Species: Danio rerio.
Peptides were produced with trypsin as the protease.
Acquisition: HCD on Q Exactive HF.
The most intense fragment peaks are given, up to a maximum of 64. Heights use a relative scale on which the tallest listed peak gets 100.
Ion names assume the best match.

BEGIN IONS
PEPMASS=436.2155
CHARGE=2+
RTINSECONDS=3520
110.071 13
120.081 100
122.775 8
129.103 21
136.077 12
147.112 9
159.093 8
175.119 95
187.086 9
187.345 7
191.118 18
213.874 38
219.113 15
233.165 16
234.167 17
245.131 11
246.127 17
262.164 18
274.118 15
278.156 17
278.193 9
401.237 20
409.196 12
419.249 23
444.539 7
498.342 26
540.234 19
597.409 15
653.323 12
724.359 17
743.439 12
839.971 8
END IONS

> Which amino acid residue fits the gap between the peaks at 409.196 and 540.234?
The gap amounts to 131.038; the matching residue is methionine (M) at residue mass 131.040.

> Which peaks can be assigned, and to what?
147.11	y1 +K
278.16	y2 +M
409.20	y3 +M
540.23	y4 +M
653.32	y5 +L
724.36	y6 +A
219.11	b2 +FA
129.10	y1-H2O
191.12	a2
120.08	immonium F

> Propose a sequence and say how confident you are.
- FALMMMK (confidence 99%)

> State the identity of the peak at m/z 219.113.
At m/z 219.113: b2, corresponding to the first 2 residues (FA), charge 1+.

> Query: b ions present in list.
b2.